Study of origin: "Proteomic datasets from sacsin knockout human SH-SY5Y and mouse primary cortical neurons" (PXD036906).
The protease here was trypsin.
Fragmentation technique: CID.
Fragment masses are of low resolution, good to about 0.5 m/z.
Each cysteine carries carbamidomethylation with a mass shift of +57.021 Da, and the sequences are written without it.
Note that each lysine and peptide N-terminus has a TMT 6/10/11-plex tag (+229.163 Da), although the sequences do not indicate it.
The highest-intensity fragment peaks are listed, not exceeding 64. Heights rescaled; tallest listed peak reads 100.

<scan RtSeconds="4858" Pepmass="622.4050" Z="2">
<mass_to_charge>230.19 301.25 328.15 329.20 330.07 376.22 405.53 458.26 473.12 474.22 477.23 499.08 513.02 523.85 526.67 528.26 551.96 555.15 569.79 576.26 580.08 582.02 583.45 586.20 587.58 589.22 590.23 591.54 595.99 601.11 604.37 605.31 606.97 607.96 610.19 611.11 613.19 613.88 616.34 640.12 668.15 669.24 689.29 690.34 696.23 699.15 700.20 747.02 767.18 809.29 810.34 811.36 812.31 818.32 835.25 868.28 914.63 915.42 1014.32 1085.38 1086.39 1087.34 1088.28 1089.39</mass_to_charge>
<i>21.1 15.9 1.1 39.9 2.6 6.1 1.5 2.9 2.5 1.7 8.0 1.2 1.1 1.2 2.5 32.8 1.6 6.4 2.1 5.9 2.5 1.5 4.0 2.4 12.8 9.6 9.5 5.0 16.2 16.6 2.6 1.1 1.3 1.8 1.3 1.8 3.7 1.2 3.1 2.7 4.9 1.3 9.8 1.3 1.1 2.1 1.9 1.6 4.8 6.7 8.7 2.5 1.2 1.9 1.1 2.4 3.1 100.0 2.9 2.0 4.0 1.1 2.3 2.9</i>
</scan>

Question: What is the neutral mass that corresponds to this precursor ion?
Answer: Evaluating 2 × (m/z − 1.00728) gives 1242.795 Da.

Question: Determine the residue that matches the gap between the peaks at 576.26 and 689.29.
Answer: The two peaks differ by 113.03; this matches leucine or isoleucine (L/I), residue mass 113.08.

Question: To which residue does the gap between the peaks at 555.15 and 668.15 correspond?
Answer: A difference of 113.00 is observed; it matches leucine or isoleucine (L/I), residue mass 113.08.

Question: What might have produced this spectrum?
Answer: VPELVTK - confident

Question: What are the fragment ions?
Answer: a1 at 301.25, b1 at 329.20, y1 at 376.22, y6(2+) at 458.26, y2 at 477.23, b3 at 555.15, y3 at 576.26, b4 at 668.15, b4+i at 669.24, y4 at 689.29, y4+i at 690.34, b6 at 868.28, y6 at 915.42

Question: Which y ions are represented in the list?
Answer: y1, y2, y3, y4 and y6.

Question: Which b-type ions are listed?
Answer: b1, b3, b4 and b6.

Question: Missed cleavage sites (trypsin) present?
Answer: No.